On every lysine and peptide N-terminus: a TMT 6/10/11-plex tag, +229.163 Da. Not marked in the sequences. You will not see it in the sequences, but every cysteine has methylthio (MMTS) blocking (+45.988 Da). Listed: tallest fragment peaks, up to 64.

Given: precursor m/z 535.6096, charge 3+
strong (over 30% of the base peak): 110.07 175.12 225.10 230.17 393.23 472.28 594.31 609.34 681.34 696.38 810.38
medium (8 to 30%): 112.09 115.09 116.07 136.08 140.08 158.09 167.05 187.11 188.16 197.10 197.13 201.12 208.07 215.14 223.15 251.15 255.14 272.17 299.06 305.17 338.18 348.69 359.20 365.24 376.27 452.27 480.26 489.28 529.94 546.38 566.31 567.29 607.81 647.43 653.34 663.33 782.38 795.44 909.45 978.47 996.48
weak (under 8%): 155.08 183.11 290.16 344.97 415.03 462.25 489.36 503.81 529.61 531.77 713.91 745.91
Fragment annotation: 110.07 -> imm. H; 112.09 -> imm. R-NH3; 136.08 -> imm. Y; 158.09 -> y1-NH3; 175.12 -> y1; 183.11 -> internal-LS-H2O; 187.11 -> internal-VS; 197.10 -> internal-SH-CO; 201.12 -> internal-LS; 223.15 -> internal-HL-CO; 225.10 -> internal-SH; 230.17 -> intact tag; 251.15 -> internal-HL; 255.14 -> y2-NH3; 272.17 -> y2; 305.17 -> y5^2; 338.18 -> internal-SHL; 348.69 -> y6^2; 359.20 -> y3; 365.24 -> a1; 393.23 -> b1; 452.27 -> a2; 462.25 -> b2-H2O; 472.28 -> y4; 480.26 -> b2; 529.61 -> precursor-H2O^3; 529.94 -> precursor-H2O^3 iso1; 566.31 -> a3; 594.31 -> b3; 609.34 -> y5; 653.34 -> a4; 663.33 -> b4-H2O; 681.34 -> b4; 696.38 -> y6; 782.38 -> a5; 795.44 -> y7; 810.38 -> b5; 909.45 -> b6; 978.47 -> b7-H2O; 996.48 -> b7
ID: YSNSEVSHLSPR 0.99
Mass error: -5.4 ppm; Order taken from the database: none

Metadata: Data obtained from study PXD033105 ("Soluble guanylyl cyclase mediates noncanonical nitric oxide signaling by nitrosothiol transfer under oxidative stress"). Organisms in this study: Mus musculus and Rattus norvegicus. The proteins underwent trypsin digestion. Source instrument: Q Exactive HF.